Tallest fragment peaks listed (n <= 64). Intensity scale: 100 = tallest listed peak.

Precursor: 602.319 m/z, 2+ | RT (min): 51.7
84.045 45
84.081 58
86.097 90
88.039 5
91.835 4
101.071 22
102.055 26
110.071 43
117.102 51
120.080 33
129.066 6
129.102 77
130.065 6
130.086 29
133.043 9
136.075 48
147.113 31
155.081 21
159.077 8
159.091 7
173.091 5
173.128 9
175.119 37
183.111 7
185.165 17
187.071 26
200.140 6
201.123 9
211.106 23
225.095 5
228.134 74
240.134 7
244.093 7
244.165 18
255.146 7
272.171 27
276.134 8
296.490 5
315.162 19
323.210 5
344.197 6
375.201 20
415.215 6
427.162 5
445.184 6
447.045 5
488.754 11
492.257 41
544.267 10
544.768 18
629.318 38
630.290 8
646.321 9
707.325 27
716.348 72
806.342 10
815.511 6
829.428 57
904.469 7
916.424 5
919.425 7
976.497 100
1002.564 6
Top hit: VQFLSHGYPR
Posterior probability: 99%
Mods: none
Explained intensity: 61%
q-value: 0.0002
Species: Mytilus edulis
Neutral mass: 1202.623 Da
Matched peaks:
Q-NH3 immonium: 84.045
L/I immonium: 86.097
Q immonium: 101.071
H immonium: 110.071
F immonium: 120.080
Y immonium: 136.075
int. LS-CO: 173.128
y1: 175.119
int. LS-H2O: 183.111
a2: 200.140
int. LS: 201.123
b2-NH3: 211.106
b2: 228.134
y2-NH3: 255.146
y2: 272.171
int. QF: 276.134
y5++: 315.162
b3: 375.201
y7++: 415.215
int. SHGY: 445.184
y8++: 488.754
y4: 492.257
y9-NH3++: 544.267
y5: 629.318
y6: 716.348
y7: 829.428
y8: 976.497

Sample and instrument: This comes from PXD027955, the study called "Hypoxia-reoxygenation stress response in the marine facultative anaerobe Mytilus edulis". The analysed material came from Mytilus edulis. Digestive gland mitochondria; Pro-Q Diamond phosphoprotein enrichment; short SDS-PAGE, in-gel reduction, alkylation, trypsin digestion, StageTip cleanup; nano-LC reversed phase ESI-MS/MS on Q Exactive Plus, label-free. Sample conditions: material: digestive gland mitochondria; extract: phosphoprotein enrichment; treatment: normoxic control. The protease used was trypsin.